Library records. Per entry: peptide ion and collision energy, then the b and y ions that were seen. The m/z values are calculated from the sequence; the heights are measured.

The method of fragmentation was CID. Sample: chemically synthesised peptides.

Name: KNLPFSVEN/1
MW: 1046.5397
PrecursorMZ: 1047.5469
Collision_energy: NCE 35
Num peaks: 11
356.229 3 b3
448.204 3 y4
453.282 1 b4
595.272 1 y5
600.350 11 b5
687.382 10 b6
692.325 100 y6
786.451 73 b7
805.409 31 y7
915.493 86 b8
919.452 11 y8

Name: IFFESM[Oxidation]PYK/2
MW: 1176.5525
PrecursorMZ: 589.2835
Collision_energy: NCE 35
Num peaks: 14
261.160 28 b2
407.229 11 y3
408.228 6 b3
459.207 11 y7^2
532.742 10 y8^2
537.271 5 b4
554.264 3 y4
624.303 1 b5
641.296 13 y5
770.339 17 y6
771.338 10 b6
917.407 100 y7
1031.454 6 b8
1064.476 5 y8

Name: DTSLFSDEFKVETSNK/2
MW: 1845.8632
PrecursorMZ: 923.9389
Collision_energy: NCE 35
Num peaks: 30
348.188 15 y3
417.198 6 b4
449.235 30 y4
564.266 12 b5
578.278 39 y5
642.309 18 y11^2
651.298 3 b6
677.346 45 y6
715.844 48 y12^2
750.349 6 b13^2
766.325 9 b7
772.386 42 y13^2
793.865 9 b14^2
805.441 33 y7
815.902 52 y14^2
850.886 6 b15^2
866.425 76 y15^2
895.368 24 b8
952.510 33 y8
1042.436 12 b9
1081.552 45 y9
1170.531 6 b10
1196.579 36 y10
1269.600 36 b11
1283.611 100 y11
1398.642 36 b12
1430.680 58 y12
1499.690 9 b13
1586.722 6 b14
1700.765 3 b15

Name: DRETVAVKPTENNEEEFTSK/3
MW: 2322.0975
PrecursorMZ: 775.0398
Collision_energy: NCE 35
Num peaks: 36
234.145 3 y2
272.135 1 b2
335.193 7 y3
336.669 1 b6^2
401.178 2 b3
482.261 14 y4
498.777 6 b9^2
502.226 3 b4
549.301 1 b10^2
601.294 13 b5
611.304 12 y5
613.762 3 y10^2
664.286 2 y11^2
670.844 2 b12^2
672.331 41 b6
712.812 100 y12^2
727.865 6 b13^2
740.346 11 y6
792.387 4 b14^2
826.394 2 y14^2
856.908 10 b15^2
861.913 6 y15^2
869.389 9 y7
899.495 99 b8
911.447 2 y16^2
921.429 21 b16^2
961.971 3 y17^2
983.432 11 y8
994.963 10 b17^2
1026.492 7 y18^2
1045.487 7 b18^2
1089.003 3 b19^2
1097.475 24 y9
1226.517 13 y10
1327.565 9 y11
1424.618 40 y12

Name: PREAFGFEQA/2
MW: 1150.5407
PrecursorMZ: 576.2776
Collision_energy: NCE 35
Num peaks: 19
218.114 6 y2
254.161 3 b2
329.669 3 b6^2
347.156 3 y3
383.204 3 b3
403.203 2 b7^2
454.241 11 b4
467.725 15 b8^2
494.225 3 y4
531.754 100 b9^2
551.246 6 y5
601.309 20 b5
658.331 8 b6
698.314 6 y6
769.352 4 y7
805.399 25 b7
898.394 2 y8
934.442 31 b8
1062.500 2 b9

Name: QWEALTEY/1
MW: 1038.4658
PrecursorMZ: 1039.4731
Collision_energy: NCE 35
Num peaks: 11
315.145 2 b2
412.171 2 y3
444.188 12 b3
515.225 12 b4
525.255 5 y4
596.293 6 y5
628.309 41 b5
725.335 10 y6
729.357 37 b6
858.399 100 b7
911.415 1 y7

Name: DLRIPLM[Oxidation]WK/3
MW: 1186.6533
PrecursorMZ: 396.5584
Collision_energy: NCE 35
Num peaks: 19
147.113 2 y1
193.113 2 b3^2
229.118 6 b2
240.617 2 y3^2
249.655 2 b4^2
297.159 1 y4^2
298.182 27 b5^2
333.192 5 y2
345.686 53 y5^2
354.724 10 b6^2
385.219 20 b3
428.241 3 b7^2
480.228 100 y3
498.303 25 b4
521.281 2 b8^2
536.820 3 y8^2
593.312 9 y4
595.356 1 b5
690.364 13 y5

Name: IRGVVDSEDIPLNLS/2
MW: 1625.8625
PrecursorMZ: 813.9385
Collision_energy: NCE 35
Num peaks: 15
333.177 1 y3
525.351 5 b5
543.314 51 y5
640.378 3 b6
647.854 5 b12^2
656.398 4 y6
704.875 30 b13^2
727.410 1 b7
757.396 3 y14^2
761.417 23 b14^2
856.452 2 b8
971.479 7 b9
1084.563 100 b10
1294.700 6 b12
1408.743 2 b13